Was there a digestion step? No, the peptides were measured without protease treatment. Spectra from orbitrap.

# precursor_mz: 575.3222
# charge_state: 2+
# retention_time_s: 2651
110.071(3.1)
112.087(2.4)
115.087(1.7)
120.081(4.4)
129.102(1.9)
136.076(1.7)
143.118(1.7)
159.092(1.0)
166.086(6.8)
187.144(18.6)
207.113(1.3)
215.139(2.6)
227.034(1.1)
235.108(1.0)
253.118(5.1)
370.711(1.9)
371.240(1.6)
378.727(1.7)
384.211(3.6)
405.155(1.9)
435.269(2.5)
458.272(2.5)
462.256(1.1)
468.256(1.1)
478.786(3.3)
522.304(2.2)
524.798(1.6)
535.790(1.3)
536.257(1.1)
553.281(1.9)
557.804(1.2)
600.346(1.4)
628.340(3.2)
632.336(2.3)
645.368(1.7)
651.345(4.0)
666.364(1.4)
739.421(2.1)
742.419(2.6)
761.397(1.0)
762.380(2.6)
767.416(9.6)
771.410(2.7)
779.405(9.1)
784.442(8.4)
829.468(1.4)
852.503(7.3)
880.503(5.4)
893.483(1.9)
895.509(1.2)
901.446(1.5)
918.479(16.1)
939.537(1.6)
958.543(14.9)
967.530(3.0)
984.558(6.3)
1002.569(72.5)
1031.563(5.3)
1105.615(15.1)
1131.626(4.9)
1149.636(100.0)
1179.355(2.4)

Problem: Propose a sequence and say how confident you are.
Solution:
  TLRQERLSF (99%)

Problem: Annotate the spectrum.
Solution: prec = 1149.636, a2 = 187.144, y7-NH3 = 918.479, b6-NH3 = 767.416, y6 = 779.405, b6 = 784.442, y1 = 166.086, b8 = 984.558, b7-NH3 = 880.503, y8-NH3 = 1031.563, y2 = 253.118, imm(F) = 120.081, y5 = 651.345, b6-NH3^2 = 384.211, b5 = 628.340, b8-NH3 = 967.530, b2 = 215.139, y6-NH3 = 762.380, imm(R-NH3) = 112.087, y4 = 522.304, y8^2 = 524.798, b3 = 371.240, a5 = 600.346, y7^2 = 468.256, y6-H2O = 761.397, y2-H2O = 235.108

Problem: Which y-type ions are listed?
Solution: y1, y2, y4, y5, y6, y7 and y8.

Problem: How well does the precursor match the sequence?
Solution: Calc. m/z 575.3224, error -0.3 ppm.

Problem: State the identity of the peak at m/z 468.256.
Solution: At m/z 468.256: y7^2, corresponding to the last 7 residues (RQERLSF), charge 2+.